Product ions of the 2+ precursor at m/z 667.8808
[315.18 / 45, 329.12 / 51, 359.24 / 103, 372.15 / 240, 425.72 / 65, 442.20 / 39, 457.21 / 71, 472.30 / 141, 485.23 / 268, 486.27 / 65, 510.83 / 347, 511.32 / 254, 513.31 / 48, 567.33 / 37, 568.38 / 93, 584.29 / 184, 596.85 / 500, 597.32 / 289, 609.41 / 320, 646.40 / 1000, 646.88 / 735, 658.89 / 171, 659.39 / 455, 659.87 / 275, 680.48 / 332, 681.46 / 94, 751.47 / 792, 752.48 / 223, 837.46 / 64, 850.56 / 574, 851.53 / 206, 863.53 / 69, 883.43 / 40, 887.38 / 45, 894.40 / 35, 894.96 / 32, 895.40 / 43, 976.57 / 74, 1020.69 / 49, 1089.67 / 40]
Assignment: [Carbamyl]-VGDGLVAAHIIAR
Conf.: 85%
PTMs: carbamylation on the N-terminus; Formula: C58H99N19O17; Mass error: +0.3 ppm; Intensity explained: 63%; Backbone bonds with an ion: 11 of 12; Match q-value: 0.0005
Fragment matches: 315.18: b3, 359.24: y3, 372.15: b4, 425.72: y8²⁺, 457.21: a5, 472.30: y4, 485.23: b5, 486.27: b5 M+1, 510.83: y10²⁺, 567.33: b6-NH3, 568.38: y11²⁺, 584.29: b6, 596.85: y12²⁺, 609.41: y5, 658.89: precursor-H2O²⁺, 659.87: precursor-NH3²⁺, 680.48: y6, 681.46: y6 M+1, 751.47: y7, 752.48: y7 M+1, 850.56: y8, 851.53: y8 M+1, 863.53: b9, 976.57: b10, 1020.69: y10, 1089.67: b11

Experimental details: The enzyme used for digestion was trypsin. Instrument: LTQ Orbitrap Elite. MS2 resolution: low (0.5 m/z tolerance).